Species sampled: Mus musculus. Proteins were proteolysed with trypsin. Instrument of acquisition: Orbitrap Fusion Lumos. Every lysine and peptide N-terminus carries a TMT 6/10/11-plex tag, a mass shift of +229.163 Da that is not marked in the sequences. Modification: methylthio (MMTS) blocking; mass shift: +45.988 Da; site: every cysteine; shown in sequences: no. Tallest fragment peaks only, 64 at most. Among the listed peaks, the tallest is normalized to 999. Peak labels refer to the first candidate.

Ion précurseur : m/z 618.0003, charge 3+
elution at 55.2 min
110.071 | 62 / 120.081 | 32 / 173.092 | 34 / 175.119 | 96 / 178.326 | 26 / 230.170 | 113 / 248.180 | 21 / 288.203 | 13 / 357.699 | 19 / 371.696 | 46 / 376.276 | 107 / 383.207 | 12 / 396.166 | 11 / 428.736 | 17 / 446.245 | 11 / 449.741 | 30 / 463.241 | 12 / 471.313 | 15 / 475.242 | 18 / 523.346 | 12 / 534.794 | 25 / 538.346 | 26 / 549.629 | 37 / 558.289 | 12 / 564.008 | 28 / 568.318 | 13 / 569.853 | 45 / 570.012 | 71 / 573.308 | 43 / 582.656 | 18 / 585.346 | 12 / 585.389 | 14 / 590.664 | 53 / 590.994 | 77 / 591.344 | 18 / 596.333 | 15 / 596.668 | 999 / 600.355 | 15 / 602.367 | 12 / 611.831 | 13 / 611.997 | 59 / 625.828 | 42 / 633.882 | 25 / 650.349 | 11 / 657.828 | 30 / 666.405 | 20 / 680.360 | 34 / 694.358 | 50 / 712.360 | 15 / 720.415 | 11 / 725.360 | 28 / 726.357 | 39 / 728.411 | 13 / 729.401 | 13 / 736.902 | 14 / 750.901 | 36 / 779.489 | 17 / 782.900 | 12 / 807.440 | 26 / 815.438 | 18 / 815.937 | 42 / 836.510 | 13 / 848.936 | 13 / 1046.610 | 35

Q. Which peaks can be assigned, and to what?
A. 175.12 [y1], 288.20 [y2], 538.35 [y4], 666.41 [y5], 779.49 [y6], 371.70 [b3++], 657.83 [b8++], 726.36 [b9++], 782.90 [b10++], 1046.61 [y9-CH4SO], 725.36 [b3-NH3], 558.29 [a2], 585.35 [p-H3PO4+++], 596.67 [p-CH4SO+++], 612.00 [p-H2O+++], 110.07 [Imm-H], 230.17 [whole tag]

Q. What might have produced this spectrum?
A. Y(+79.97)IRPSM(+15.99)LQHLLR (near certain, 99%)

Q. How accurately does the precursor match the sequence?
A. Since the calculated m/z is 618.0004, the error works out to -0.1 ppm.